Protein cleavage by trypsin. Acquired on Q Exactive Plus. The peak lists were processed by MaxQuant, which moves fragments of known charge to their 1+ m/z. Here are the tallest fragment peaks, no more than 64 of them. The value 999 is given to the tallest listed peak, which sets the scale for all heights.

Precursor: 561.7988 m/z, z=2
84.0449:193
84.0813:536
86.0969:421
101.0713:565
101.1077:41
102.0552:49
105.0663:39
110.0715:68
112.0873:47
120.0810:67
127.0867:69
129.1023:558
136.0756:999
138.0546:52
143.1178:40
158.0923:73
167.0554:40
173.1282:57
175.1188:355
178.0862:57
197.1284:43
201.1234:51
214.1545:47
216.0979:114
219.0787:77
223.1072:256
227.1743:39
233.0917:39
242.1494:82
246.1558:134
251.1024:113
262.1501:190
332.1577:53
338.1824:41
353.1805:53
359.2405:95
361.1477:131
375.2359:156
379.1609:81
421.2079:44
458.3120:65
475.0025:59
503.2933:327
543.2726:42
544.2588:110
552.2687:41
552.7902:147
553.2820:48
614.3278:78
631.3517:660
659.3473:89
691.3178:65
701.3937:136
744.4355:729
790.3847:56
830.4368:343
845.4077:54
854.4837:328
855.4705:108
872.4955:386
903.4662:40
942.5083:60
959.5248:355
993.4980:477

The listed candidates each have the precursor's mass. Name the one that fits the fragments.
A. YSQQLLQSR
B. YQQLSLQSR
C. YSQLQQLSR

Option C: YSQLQQLSR.

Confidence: near certain, 99%
Assigned peaks:
- imm. Q-NH3, 84.0449
- imm. L/I, 86.0969
- imm. Q, 101.0713
- imm. R-NH3, 112.0873
- imm. Y, 136.0756
- y1-NH3+, 158.0923
- LS-CO internal, 173.1282
- y1+, 175.1188
- LS internal, 201.1234
- QL-CO internal, 214.1545
- SQ internal, 216.0979
- a2+, 223.1072
- b2-H2O+, 233.0917
- QL internal, 242.1494
- b2+, 251.1024
- y2+, 262.1501
- b3-H2O+, 361.1477
- y3+, 375.2359
- b3+, 379.1609
- y4+, 503.2933
- p-H2O++, 552.7902
- p-NH3++, 553.2820
- y5-NH3+, 614.3278
- y5+, 631.3517
- y6+, 744.4355
- y7-H2O+, 854.4837
- y7-NH3+, 855.4705
- y7+, 872.4955
- y8-NH3+, 942.5083
- y8+, 959.5248